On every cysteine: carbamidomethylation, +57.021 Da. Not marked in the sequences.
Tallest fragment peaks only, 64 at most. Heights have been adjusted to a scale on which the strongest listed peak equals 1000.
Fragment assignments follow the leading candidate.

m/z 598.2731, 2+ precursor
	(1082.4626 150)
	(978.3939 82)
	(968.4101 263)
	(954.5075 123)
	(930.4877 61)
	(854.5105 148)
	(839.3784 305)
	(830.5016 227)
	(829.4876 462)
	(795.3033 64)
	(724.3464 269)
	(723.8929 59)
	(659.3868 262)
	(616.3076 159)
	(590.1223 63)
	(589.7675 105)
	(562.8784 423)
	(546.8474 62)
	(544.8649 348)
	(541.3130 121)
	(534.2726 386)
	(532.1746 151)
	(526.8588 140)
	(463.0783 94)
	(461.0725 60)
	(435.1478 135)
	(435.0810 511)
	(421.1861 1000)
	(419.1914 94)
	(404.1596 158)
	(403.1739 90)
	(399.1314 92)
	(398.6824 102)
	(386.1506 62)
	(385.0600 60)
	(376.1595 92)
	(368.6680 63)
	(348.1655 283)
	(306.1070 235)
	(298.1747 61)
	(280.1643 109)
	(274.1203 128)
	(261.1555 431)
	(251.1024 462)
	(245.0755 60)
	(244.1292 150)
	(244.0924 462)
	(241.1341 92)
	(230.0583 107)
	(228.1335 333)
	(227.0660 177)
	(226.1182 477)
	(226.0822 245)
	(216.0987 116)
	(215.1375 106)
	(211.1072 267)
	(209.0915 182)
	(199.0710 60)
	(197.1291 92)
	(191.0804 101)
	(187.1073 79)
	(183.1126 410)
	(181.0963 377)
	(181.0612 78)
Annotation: 211.1072: b2-NH3, 228.1335: b2, 244.1292: y2-NH3, 261.1555: y2, 403.1739: y3-H2O, 404.1596: y3-NH3, 419.1914: int. DW(kyn)L, 421.1861: y3, 534.2726: y4, 589.7675: prec-NH3++, 724.3464: y5, 839.3784: y6, 968.4101: y7, 1082.4626: y8
Match: INEDW(kyn)LCNK (fairly confident, 90%)
Calculated monoisotopic mass: 1194.5339 Da
Mass error: -1.9 ppm
Share of listed intensity explained: 31%
Bonds covered: 7 of 8
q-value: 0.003
From protein: RNA-binding protein 10 (RBM10, P98175)
Taxon: Homo sapiens
Precursor neutral mass: 1194.532 Da
Order not shown by the fragments: N8-K9

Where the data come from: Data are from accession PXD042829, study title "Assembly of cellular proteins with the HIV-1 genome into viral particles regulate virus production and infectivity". Source organism: Homo sapiens. Experimental condition: strain: SupT1; material: Flag immunoprecipitate from cell lysate. The protease used was trypsin. Recorded on Q Exactive. Fragments with a clear isotope pattern were recalculated as singly charged ions.